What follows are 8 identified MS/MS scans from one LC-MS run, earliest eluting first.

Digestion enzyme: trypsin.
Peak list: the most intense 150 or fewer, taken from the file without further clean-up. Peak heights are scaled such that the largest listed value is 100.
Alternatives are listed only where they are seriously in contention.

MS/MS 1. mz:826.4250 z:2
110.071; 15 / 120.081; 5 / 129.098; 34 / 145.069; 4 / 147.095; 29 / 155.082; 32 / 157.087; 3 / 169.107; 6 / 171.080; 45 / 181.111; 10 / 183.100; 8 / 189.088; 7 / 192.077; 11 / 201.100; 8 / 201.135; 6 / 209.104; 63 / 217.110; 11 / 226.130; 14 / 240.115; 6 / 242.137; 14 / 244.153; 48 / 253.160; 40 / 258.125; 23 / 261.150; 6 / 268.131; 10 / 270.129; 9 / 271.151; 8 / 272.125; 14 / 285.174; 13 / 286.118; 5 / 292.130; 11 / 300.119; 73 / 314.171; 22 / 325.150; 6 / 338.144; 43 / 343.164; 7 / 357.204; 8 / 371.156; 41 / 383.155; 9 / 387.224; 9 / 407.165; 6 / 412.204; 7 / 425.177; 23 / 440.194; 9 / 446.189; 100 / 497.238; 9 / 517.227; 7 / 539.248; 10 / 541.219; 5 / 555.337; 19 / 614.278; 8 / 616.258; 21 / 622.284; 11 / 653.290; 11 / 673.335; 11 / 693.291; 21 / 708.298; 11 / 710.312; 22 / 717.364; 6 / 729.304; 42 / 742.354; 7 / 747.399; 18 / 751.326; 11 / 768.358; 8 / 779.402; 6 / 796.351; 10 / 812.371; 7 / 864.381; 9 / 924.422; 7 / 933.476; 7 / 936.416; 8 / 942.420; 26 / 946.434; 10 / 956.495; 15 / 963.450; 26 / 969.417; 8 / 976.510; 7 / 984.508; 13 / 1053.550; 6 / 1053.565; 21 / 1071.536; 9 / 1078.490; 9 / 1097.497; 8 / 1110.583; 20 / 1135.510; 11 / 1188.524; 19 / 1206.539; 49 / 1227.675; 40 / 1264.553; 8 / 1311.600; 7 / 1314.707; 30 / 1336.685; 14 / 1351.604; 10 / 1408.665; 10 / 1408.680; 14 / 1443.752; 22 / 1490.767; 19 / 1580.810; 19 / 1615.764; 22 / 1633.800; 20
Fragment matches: 110.071 Imm-H, 120.081 Imm-F, 181.111 a2, 209.104 b2, 338.144 b3, 407.165 b4-H2O, 425.177 b4, 708.298 b7, 969.417 b9, 1097.497 b10, 1227.675 y11, 1314.707 y12, 1408.680 b13, 1443.752 y13, 1580.810 y14
Best candidate: AHESPADFNKPTLPK
Reliability: 0.99
Explained intensity: 19% | Bonds covered: 8 of 14 | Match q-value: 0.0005

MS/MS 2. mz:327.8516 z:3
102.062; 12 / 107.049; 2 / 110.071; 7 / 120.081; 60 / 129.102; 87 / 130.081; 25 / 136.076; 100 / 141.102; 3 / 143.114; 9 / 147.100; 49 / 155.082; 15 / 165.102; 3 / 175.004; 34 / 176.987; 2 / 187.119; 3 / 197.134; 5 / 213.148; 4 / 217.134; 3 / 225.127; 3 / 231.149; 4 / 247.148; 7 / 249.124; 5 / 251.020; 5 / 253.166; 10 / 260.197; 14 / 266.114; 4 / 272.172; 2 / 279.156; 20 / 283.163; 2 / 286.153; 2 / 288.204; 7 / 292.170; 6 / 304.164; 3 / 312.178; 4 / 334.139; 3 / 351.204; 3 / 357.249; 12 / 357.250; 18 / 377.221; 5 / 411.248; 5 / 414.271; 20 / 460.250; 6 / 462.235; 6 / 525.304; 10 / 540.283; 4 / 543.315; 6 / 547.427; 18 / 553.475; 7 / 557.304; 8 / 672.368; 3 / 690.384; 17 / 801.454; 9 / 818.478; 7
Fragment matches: 120.081 Imm-F, 129.102 y1-H2O, 136.076 Imm-Y, 260.197 y2, 334.139 internal-FEG, 357.250 y3, 414.271 y4, 462.235 internal-KFEG, 525.304 y5-H2O, 543.315 y5, 672.368 y6-H2O, 690.384 y6, 801.454 y7-NH3, 818.478 y7
Best candidate: YKFEGPIK
Reliability: 0.99
Explained intensity: 52% | Bonds covered: 6 of 7 | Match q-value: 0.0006

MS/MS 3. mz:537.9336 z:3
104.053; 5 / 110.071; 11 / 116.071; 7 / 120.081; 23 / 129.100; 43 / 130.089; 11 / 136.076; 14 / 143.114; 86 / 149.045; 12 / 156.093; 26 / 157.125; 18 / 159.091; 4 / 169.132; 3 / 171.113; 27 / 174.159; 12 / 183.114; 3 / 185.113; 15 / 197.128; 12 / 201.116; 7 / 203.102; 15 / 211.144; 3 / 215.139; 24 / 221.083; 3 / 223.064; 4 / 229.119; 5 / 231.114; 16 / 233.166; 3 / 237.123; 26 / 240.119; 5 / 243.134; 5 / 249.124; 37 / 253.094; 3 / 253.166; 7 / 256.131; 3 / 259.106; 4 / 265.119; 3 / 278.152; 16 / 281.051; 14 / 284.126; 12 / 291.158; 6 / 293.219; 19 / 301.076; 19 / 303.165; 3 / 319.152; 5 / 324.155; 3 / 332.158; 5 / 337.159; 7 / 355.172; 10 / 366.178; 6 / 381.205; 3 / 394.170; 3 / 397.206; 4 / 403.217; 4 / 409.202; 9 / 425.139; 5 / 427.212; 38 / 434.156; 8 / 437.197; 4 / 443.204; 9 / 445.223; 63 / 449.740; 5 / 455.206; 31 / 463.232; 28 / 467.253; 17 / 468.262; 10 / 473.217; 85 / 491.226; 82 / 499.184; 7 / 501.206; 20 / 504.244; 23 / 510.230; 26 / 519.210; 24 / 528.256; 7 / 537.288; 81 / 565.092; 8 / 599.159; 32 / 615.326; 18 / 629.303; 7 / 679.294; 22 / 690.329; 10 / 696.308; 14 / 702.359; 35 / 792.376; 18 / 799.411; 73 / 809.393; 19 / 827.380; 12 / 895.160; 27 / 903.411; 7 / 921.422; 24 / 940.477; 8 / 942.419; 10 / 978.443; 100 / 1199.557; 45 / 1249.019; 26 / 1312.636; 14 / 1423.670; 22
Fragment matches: 104.053 Imm-M, 110.071 Imm-H, 130.089 y1-NH3, 159.091 Imm-W, 171.113 b2, 278.152 y2, 337.159 y5-NH3^2+, 504.244 y4, 528.256 y8^2+, 690.329 y5, 809.393 y6-H2O, 827.380 y6, 942.419 y7, 1199.557 y10, 1312.636 y11, 1423.670 y12-H2O
Best candidate: AVEIGSLDHWPEMK
Reliability: 0.90
Explained intensity: 14% | Bonds covered: 9 of 13 | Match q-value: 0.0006

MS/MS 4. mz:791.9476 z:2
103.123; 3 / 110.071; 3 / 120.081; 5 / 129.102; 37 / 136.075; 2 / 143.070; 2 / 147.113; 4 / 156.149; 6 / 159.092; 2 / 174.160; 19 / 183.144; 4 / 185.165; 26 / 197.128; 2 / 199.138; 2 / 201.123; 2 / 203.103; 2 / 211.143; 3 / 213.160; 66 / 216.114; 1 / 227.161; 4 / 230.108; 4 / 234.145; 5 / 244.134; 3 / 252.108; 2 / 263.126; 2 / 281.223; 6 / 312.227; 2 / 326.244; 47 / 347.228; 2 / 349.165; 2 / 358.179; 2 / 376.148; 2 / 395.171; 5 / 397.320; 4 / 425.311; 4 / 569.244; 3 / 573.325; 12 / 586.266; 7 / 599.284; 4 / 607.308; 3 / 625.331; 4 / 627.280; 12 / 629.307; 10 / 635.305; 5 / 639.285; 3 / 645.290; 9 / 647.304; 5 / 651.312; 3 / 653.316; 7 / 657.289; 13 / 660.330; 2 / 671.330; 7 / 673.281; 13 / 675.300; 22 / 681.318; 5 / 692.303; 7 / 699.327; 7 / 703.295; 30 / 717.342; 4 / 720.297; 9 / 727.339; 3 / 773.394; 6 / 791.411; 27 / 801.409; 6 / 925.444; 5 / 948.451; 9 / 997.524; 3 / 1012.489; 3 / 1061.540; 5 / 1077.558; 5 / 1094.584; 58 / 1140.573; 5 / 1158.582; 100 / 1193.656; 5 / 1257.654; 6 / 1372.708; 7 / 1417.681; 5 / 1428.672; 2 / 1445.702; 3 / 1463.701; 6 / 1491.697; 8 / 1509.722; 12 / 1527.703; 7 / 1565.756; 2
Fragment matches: 129.102 y1-H2O, 147.113 y1, 185.165 a2, 213.160 b2, 234.145 y2, 326.244 b3, 347.228 y3, 358.179 internal-PLM[Oxidation], 397.320 a4, 425.311 b4, 573.325 y5, 586.266 internal-PLM[Oxidation]NN, 801.409 y7, 948.451 y8, 1094.584 y10-CH4SO, 1140.573 y10-H2O, 1158.582 y10, 1193.656 y11-CH4SO, 1257.654 y11
Best candidate: VLLVPLM[Oxidation]NNPELSK
Reliability: 0.99
Explained intensity: 51% | Bonds covered: 9 of 13 | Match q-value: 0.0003

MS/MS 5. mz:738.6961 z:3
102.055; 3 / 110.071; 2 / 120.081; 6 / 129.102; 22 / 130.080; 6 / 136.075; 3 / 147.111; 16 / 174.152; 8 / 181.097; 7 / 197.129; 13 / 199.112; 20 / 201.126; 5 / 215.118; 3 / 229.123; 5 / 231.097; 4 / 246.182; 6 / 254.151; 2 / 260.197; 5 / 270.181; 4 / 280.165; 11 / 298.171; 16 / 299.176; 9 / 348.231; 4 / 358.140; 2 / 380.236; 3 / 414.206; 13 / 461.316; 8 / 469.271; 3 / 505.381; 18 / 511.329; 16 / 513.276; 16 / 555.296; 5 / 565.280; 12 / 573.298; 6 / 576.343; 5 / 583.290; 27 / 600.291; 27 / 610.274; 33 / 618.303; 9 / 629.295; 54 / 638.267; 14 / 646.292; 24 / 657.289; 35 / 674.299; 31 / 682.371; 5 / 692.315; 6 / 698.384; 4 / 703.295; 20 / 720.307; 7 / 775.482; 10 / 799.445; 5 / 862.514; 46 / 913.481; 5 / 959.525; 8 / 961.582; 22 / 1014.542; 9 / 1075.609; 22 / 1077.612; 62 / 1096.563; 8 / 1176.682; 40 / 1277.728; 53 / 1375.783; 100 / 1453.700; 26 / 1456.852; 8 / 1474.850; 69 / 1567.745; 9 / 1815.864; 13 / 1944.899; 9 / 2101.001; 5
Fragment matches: 102.055 Imm-E, 110.071 Imm-H, 120.081 Imm-F, 129.102 y1-H2O, 147.111 y1, 260.197 y2, 270.181 b3, 1096.563 y10, 1453.700 y13, 1567.745 y14, 1815.864 y16, 1944.899 y17, 2101.001 y19
Best candidate: LGVETFNPMEHGDDAVEILK
Reliability: 0.90
Explained intensity: 11% | Bonds covered: 8 of 19 | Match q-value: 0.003

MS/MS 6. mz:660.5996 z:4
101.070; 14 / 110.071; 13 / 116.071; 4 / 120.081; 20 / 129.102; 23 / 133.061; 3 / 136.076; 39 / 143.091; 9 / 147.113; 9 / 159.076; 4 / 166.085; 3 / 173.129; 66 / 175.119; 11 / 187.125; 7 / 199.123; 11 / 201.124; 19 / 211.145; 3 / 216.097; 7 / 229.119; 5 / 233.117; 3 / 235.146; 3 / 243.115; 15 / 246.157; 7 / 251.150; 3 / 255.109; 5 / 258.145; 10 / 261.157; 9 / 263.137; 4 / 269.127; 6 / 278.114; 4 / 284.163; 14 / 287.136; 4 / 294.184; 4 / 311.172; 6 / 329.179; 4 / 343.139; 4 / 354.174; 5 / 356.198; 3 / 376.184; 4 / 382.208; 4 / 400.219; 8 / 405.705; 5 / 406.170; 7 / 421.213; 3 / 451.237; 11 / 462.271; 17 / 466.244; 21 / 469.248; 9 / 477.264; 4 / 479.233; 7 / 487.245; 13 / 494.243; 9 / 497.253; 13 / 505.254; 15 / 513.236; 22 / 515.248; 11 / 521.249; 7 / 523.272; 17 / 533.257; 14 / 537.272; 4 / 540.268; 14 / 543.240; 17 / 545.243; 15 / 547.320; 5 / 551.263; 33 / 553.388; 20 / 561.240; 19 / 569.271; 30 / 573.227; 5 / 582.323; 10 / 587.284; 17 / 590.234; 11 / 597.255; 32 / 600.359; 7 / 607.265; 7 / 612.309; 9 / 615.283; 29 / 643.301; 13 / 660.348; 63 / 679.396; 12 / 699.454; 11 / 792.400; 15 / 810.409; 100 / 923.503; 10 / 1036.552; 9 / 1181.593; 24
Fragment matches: 101.070 Imm-Q, 110.071 Imm-H, 129.102 y1-H2O, 136.076 Imm-Y, 147.113 y1, 173.129 a2, 201.124 b2, 216.097 internal-GAS, 258.145 b3, 261.157 y2, 287.136 internal-GASA, 311.172 b4-H2O, 329.179 b4, 376.184 y3, 405.705 y7^2+, 406.170 internal-YNQ, 469.248 b6-H2O, 487.245 b6, 497.253 y9-NH3^2+, 513.236 y4, 582.323 b7-H2O, 612.309 y5, 792.400 y7-H2O, 810.409 y7, 923.503 b10-NH3, 1181.593 y11
Best candidate: SLGASALLQVYNQIGNTVPTVHDNK
Reliability: 0.90
Explained intensity: 41% | Bonds covered: 11 of 24 | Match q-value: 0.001

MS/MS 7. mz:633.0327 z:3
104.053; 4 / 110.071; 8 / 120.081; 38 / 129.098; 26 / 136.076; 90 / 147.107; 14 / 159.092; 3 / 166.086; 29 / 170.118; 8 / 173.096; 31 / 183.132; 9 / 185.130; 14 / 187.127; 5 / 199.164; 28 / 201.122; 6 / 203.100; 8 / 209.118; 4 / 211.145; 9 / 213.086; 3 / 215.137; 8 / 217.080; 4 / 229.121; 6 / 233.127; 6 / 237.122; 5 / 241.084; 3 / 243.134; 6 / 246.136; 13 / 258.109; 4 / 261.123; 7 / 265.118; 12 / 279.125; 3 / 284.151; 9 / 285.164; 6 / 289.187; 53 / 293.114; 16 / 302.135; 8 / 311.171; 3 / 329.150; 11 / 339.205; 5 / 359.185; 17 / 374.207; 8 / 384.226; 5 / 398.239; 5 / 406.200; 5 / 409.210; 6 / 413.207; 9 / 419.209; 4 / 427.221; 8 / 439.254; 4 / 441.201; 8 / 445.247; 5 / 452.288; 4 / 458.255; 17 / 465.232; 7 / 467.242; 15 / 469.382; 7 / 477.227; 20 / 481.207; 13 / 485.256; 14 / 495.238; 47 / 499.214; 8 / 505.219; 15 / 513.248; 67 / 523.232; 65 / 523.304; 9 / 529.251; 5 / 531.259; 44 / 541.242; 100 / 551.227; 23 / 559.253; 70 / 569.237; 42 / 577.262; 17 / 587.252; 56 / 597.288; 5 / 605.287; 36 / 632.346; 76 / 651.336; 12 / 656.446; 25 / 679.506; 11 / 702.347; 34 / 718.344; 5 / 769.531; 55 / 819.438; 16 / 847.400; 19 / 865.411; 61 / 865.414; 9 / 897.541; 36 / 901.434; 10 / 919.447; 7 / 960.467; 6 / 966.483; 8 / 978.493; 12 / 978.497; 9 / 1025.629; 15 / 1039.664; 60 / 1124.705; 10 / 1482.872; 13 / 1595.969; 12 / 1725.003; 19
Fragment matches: 104.053 Imm-M, 302.135 b3, 897.541 y8, 1025.629 y9, 1124.705 y10, 1482.872 y13, 1595.969 y14, 1725.003 y15
Best candidate: TAEIMNLVKPIIDNVVK
Reliability: 0.90
Explained intensity: 6% | Bonds covered: 6 of 16 | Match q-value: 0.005
Probably co-isolated: LLGNVLVVVLAR (2+), giving 398.239 b4, 656.446 y6, 769.531 y7, 1039.664 y10

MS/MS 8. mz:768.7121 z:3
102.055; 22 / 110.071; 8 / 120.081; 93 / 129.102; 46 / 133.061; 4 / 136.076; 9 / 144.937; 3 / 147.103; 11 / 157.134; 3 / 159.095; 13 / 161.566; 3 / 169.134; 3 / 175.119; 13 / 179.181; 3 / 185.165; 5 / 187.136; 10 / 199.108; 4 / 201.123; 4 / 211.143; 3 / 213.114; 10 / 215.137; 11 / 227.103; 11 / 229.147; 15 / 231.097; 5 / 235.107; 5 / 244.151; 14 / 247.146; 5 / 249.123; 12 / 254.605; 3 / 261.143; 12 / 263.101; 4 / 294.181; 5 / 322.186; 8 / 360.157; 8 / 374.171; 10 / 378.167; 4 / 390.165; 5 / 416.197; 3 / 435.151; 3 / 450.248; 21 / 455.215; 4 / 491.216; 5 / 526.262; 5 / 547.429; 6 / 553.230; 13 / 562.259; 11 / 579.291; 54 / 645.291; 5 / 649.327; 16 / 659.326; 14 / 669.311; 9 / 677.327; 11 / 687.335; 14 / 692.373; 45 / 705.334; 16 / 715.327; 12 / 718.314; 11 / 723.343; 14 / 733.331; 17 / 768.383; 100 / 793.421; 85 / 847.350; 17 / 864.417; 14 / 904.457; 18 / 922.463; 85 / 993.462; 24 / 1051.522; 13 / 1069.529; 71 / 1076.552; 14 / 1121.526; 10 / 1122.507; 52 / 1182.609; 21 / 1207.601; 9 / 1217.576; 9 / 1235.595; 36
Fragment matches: 102.055 Imm-E, 120.081 Imm-F, 175.119 y1, 199.108 internal-PE-CO, 215.137 internal-TI, 227.103 internal-PE, 231.097 internal-ET, 235.107 internal-FS, 322.186 y2, 360.157 internal-FET-H2O, 374.171 internal-FPE, 378.167 internal-FET, 450.248 y3, 526.262 y8-H2O^2+, 562.259 y4-NH3, 579.291 y4, 649.327 b5, 692.373 y5, 793.421 y6, 864.417 b7, 904.457 y7-H2O, 922.463 y7, 993.462 b8, 1051.522 y8-H2O, 1069.529 y8, 1122.507 b9, 1182.609 y9, 1207.601 a10, 1217.576 b10-H2O, 1235.595 b10
Best candidate: KFPEFSQEELFETIEQFR
Reliability: 0.99
Explained intensity: 60% | Bonds covered: 12 of 17 | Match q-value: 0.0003